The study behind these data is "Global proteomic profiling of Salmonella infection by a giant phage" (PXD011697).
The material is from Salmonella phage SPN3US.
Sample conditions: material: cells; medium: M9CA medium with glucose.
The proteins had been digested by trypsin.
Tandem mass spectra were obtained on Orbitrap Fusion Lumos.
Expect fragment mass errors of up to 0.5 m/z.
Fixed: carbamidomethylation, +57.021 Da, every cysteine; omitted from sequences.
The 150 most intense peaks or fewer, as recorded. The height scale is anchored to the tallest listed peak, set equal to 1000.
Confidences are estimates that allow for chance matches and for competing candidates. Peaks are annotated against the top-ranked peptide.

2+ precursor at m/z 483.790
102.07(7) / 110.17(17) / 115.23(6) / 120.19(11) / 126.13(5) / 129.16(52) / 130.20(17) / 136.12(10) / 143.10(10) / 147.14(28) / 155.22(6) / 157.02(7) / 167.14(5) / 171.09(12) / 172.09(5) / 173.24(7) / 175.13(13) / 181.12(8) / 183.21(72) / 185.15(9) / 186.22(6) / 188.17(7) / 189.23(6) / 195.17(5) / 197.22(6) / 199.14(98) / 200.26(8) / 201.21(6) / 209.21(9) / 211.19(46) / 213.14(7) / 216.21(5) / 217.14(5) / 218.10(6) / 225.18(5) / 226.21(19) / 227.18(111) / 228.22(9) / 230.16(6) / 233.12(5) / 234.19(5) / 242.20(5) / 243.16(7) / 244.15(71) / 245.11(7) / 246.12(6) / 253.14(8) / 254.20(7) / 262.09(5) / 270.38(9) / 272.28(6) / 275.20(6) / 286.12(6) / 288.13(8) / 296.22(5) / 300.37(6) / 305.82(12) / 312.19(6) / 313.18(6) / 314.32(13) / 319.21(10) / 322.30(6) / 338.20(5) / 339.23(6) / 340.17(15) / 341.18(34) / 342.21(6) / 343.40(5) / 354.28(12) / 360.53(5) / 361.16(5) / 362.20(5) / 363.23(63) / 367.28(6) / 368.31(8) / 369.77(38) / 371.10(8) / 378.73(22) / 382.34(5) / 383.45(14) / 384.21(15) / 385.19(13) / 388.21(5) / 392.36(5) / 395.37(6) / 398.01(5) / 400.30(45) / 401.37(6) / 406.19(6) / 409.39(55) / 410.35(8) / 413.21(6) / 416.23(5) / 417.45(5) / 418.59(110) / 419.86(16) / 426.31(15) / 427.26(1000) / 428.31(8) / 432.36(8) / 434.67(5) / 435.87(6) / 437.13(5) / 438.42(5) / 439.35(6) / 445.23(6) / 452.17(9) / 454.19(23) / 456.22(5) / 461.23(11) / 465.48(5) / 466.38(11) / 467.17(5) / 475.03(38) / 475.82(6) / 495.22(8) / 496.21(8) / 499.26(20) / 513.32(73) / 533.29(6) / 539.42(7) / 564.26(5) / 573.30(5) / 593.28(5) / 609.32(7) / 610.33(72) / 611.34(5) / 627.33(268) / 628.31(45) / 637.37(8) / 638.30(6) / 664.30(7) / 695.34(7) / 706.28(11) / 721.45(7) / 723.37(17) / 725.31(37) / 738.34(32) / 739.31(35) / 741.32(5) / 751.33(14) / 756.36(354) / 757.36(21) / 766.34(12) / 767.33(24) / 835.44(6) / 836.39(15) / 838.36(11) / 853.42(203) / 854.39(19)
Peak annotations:
147.14  y_1 +K
244.15  y_2 +P
400.30  y_3 +R
513.32  y_4 +L
627.33  y_5 +N
756.36  y_6 +E
378.73  y_6 2+
853.42  y_7 +P
427.26  y_7 2+
211.19  b_2 +LP
454.19  b_4 +EN
129.16  y_1-H2O
227.18  y_2-NH3
610.33  y_5-NH3
738.34  y_6-H2O
739.31  y_6-NH3
183.21  a_2
418.59  y_7-H2O 2+ or y_7-NH3 2+
401.37  y_3 iso1
611.34  y_5-NH3 iso1
628.31  y_5 iso1
757.36  y_6 iso1
854.39  y_7 iso1
Peptide candidates:
1. LPENLRPK: confident, 99%
PTMs: none; Theoretical neutral mass: 965.5658 Da; Share of listed intensity explained: 67%; Order taken from the database: none